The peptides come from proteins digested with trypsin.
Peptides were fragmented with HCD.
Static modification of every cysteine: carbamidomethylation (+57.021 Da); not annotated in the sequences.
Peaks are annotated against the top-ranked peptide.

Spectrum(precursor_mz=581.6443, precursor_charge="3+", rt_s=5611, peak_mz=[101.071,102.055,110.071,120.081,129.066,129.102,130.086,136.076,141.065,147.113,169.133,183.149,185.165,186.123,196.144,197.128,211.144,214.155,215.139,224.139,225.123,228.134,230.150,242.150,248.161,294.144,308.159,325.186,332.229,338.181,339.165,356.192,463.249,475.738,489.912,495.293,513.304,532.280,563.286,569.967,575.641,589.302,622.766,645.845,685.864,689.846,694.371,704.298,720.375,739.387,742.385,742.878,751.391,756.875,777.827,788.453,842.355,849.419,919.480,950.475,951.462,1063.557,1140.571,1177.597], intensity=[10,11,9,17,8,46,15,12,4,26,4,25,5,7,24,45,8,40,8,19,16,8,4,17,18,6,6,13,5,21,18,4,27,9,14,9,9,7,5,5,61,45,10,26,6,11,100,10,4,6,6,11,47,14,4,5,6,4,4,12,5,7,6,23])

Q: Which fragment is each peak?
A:
m/z 101.071: a1
m/z 102.055: imm E
m/z 129.102: y1-H2O
m/z 130.086: y1-NH3
m/z 147.113: y1
m/z 183.149: int(PI-CO)
m/z 197.128: int(LT-H2O)
m/z 211.144: int(PI)
m/z 214.155: a2
m/z 215.139: int(LT)
m/z 224.139: b2-H2O
m/z 225.123: b2-NH3
m/z 228.134: int(LN)
m/z 230.150: y2-H2O
m/z 242.150: b2
m/z 248.161: y2
m/z 325.186: int(LNP)
m/z 338.181: b3-H2O
m/z 339.165: b3-NH3
m/z 356.192: b3
m/z 463.249: y12 3+
m/z 475.738: y8 2+
m/z 532.280: y9 2+
m/z 575.641: p-H2O 3+
m/z 589.302: y10 2+
m/z 645.845: y11 2+
m/z 685.864: y12-NH3 2+
m/z 689.846: b12-H2O 2+
m/z 694.371: y12 2+
m/z 720.375: y6
m/z 739.387: b13-H2O 2+
m/z 742.385: y13-H2O 2+
m/z 742.878: y13-NH3 2+
m/z 751.391: y13 2+
m/z 849.419: y7
m/z 950.475: y8
m/z 1063.557: y9
m/z 1177.597: y10

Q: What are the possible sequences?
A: QLNPINLTERGCVTK
ID confidence: 0.99
Not ruled out: none in contention